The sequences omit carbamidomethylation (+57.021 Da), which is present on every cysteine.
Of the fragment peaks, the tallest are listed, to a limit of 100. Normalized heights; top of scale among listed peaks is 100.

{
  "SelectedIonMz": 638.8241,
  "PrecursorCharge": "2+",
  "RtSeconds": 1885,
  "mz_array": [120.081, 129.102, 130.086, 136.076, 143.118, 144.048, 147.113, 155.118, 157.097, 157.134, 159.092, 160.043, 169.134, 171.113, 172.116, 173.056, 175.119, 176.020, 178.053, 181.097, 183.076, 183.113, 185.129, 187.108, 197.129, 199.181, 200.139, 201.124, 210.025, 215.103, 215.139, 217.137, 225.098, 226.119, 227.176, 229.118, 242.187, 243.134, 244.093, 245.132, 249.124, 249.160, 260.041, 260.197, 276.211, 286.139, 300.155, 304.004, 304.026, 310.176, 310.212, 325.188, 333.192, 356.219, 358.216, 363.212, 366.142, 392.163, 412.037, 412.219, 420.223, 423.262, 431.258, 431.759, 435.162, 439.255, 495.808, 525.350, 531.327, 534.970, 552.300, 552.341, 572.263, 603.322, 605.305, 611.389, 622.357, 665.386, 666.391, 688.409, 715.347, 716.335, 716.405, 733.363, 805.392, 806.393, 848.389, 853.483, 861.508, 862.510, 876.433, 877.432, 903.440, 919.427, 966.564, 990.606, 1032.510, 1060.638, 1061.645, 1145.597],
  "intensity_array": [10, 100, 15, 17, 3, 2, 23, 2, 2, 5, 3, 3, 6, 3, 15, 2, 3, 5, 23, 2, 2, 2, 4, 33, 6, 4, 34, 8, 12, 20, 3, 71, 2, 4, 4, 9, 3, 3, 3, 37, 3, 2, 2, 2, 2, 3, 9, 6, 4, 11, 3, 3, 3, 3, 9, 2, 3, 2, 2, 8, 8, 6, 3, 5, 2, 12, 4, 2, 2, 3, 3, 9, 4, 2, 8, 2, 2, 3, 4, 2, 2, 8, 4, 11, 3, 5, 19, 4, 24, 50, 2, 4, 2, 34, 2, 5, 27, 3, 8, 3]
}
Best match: MLLADQGQSWK (99%)
Theoretical neutral mass: 1275.6282 Da; Mass error: +4.3 ppm; Bonds covered: 9 of 10; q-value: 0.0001; Protein match: Glutathione S-transferase P (GSTP1, P09211); Residues: 20-30; Residues the ladder does not order: G7-Q8
Ions assigned:
147.11 y1
333.19 y2
420.22 y3
605.31 y5
733.36 y6
848.39 y7
919.43 y8
1032.51 y9
1145.60 y10
245.13 b2
358.22 b3
129.10 y1-H2O
130.09 y1-NH3
715.35 y6-H2O
716.34 y6-NH3
217.14 a2
300.16 internal-LAD
159.09 imm W

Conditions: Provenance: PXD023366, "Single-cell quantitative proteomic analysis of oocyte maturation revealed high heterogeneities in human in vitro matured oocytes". The sample was sourced from Homo sapiens. The peptides come from proteins digested with trypsin. The mass spectrometer used was Q Exactive HF, with HCD as the fragmentation method.